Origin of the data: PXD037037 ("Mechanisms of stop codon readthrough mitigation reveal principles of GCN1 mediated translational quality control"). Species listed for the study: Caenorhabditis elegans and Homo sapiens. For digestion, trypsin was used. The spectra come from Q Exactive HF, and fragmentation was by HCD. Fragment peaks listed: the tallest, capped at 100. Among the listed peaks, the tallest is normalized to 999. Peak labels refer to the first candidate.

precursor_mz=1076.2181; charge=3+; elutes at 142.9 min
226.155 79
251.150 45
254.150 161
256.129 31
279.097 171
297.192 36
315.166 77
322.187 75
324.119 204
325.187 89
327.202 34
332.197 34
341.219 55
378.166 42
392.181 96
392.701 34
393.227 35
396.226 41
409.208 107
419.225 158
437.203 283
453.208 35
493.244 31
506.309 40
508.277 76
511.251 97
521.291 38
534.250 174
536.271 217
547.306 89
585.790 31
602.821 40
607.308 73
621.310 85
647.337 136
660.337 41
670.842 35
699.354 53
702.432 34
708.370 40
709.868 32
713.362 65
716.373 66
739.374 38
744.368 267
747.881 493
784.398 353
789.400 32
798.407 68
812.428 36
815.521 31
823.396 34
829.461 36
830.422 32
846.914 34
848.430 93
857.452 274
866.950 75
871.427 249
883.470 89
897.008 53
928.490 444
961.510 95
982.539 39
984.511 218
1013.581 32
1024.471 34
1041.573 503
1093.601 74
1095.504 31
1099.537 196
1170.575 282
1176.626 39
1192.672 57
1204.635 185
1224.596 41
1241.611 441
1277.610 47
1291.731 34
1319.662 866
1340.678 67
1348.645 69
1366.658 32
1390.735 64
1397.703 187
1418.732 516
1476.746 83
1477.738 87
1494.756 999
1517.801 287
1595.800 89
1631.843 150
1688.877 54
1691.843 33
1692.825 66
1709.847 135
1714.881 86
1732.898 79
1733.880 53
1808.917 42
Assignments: 332.197 is y3; 419.225 is y4; 534.250 is y5; 647.337 is y6; 784.398 is y7; 392.701 is y7(2+); 871.427 is y8; 984.511 is y9; 1099.537 is y10; 1170.575 is y11; 585.790 is y11(2+); 1241.611 is y12; 621.310 is y12(2+); 1340.678 is y13; 670.842 is y13(2+); 1397.703 is y14; 699.354 is y14(2+); 1494.756 is y15; 747.881 is y15(2+); 1595.800 is y16; 798.407 is y16(2+); 1709.847 is y17; 1808.917 is y18; 324.119 is b3; 437.203 is b4; 536.271 is b5; 607.308 is b6; 744.368 is b7; 857.452 is b8; 928.490 is b9; 1041.573 is b10; 521.291 is b10(2+); 1204.635 is b11; 602.821 is b11(2+); 1319.662 is b12; 660.337 is b12(2+); 1418.732 is b13; 709.868 is b13(2+); 1517.801 is b14; 1631.843 is b15; 1732.898 is b16; 866.950 is b16(2+); 315.166 is y3-17; 1224.596 is y12-17; 1476.746 is y15-18; 1477.738 is y15-17; 739.374 is y15-17(2+); 789.400 is y16-18(2+); 1691.843 is y17-18; 1692.825 is y17-17; 846.914 is y17-17(2+); 1714.881 is b16-18; 409.208 is a4; 508.277 is a5; 716.373 is a7; 829.461 is a8; 1013.581 is a10; 1390.735 is a13; 251.150 is HL internal; 254.150 is PGV internal; 256.129 is TPG internal; 279.097 is YD internal; 322.187 is AHL internal; 325.187 is PGVA internal; 378.166 is YDV internal; 392.181 is LYD internal; 393.227 is AHLA internal; 396.226 is PGVAA internal; 453.208 is DLSH internal; 511.251 is PGVAAD internal
Proposed sequence: [Gln->pyro-Glu]-QDPLVAHLALYDVVNTPGVAADLSHIDSNAK
How sure: high
Mods: cyclisation to pyroglutamate on the N-terminus; Chemical formula: C143H224N38O47; Monoisotopic mass: 3225.6306 Da; Precursor error: +0.6 ppm; Explained intensity: 88%; Taxon: Caenorhabditis elegans; Order not fixed by the main ion series: Q1-P3, N29-K31